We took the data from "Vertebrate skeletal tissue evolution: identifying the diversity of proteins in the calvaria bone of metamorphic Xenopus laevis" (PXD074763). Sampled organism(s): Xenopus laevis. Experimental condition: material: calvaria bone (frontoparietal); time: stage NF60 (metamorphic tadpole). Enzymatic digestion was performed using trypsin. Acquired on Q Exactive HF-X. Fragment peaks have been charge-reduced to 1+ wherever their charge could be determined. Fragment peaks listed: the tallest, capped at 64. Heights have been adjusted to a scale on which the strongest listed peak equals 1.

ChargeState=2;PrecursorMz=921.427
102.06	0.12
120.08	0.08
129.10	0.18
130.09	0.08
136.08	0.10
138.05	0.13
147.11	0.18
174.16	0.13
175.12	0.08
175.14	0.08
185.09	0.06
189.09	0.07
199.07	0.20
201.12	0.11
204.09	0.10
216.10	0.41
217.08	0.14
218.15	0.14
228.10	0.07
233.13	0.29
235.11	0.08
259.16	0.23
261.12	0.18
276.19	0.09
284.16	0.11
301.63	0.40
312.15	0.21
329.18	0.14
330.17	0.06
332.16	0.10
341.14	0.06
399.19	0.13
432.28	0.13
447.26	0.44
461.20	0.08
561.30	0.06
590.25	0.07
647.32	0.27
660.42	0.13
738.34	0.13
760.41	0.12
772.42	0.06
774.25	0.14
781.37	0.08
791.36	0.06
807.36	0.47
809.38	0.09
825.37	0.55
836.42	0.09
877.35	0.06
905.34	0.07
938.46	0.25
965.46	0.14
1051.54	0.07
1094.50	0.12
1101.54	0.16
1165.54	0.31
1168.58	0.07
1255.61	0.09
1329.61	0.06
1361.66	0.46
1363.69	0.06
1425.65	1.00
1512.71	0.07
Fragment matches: a_1 102.06, y_1-H2O 129.10, y_1-NH3 130.09, Imm-Y 136.08, y_1 147.11, a_2 189.09, b_2-H2O 199.07, y_2-NH3 201.12, b_2 217.08, y_2 218.15, b_3-H2O 312.15, b_3 330.17, PYA internal 332.16, b_4-H2O 399.19, y_4 432.28, PYAE internal 461.20, PYAEE internal 590.25, y_7-CH4SO 772.42, y_7 836.42, y_8 965.46, y_9 1094.50, y_10-CH4SO 1101.54, y_10 1165.54, y_12-CH4SO 1361.66, y_12 1425.65
Potential peptides:
- ESLSPYAEEM(+15.99)QETLAK [firm]
Modifications: oxidation on M10
Elemental formula: C78H124N18O31S
Explained intensity: 42%
Backbone bonds with an ion: 10 of 15
Precursor neutral mass: 1840.839 Da